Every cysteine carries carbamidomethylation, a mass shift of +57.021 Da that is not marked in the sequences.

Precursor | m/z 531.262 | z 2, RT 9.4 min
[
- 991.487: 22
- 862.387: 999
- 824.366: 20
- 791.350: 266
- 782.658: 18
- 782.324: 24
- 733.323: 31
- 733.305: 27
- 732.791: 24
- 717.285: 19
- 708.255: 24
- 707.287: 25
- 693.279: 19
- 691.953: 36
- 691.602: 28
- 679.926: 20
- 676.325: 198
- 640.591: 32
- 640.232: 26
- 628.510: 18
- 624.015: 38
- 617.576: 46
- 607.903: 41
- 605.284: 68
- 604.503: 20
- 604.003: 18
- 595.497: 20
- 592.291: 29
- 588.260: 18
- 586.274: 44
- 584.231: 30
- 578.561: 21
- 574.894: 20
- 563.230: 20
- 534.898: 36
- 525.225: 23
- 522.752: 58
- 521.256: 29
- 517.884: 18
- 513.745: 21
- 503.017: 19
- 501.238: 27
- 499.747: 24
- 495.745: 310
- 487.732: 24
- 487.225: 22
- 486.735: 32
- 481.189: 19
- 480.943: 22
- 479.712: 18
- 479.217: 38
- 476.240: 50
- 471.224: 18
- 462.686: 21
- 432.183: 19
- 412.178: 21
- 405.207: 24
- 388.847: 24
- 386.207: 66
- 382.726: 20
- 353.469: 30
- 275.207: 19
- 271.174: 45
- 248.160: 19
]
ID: AKADAEATER, 99%
Modifications: none
Chemical formula: C42H72N14O18
Calculated monoisotopic mass: 1060.5149 Da
Intensity explained: 64%
Bond coverage: 7 of 9
Neutral mass: 1060.509 Da
Order taken from the database: T8-R10
Ion assignments: 271.174 -> b3 | 386.207 -> b4 | 405.207 -> y3 | 476.240 -> y4 | 486.735 -> y9-H2O(2+) | 487.225 -> y9-NH3(2+) | 495.745 -> y9(2+) | 522.752 -> precursor-NH3(2+) | 586.274 -> b6 | 588.260 -> y5-NH3 | 605.284 -> y5 | 676.325 -> y6 | 791.350 -> y7 | 862.387 -> y8

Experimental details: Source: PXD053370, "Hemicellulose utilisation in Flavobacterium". The sample was obtained from Flavobacterium sp. F52. Experimental condition: strain: DSM2064 (UW101); material: whole cells; medium: minimal A medium with xyloglucan. The digestion used trypsin. Acquisition was done on Orbitrap Fusion.